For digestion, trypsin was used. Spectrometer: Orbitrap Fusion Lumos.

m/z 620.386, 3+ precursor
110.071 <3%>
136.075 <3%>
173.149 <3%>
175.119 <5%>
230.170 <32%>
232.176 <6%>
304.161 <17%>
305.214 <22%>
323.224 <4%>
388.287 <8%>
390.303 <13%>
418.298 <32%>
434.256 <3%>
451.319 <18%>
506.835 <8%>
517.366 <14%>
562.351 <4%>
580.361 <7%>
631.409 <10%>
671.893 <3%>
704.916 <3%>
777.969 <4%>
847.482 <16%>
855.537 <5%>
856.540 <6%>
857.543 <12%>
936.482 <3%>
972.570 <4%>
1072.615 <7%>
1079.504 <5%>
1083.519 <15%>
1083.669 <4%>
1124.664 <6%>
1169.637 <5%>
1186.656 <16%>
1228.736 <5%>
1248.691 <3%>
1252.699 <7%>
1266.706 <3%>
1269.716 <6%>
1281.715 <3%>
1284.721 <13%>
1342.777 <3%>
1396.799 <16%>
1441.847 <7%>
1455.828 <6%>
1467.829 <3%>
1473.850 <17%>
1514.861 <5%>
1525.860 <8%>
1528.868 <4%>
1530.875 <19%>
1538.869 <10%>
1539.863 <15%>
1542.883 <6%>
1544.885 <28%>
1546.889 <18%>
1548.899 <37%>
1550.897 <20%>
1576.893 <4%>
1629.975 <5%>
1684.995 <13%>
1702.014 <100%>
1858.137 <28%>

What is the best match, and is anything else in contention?
[TMTpro]-LVNTDK[TMTpro]EK[TMTpro], probability 0.99

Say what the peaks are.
{"305.214": "whole tag", "390.303": "a1+", "418.298": "b1+", "451.319": "y1+", "506.835": "y3++", "517.366": "b2+", "562.351": "y2-H2O+", "580.361": "y2+", "631.409": "b3+", "671.893": "y6++", "704.916": "b7++", "847.482": "b5+", "1228.736": "y5+", "1342.777": "y6+", "1441.847": "y7+"}

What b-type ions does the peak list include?
b1, b2, b3, b5 and b7.

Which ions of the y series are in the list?
y1, y2, y3, y5, y6 and y7.

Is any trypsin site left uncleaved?
1 missed, following K6.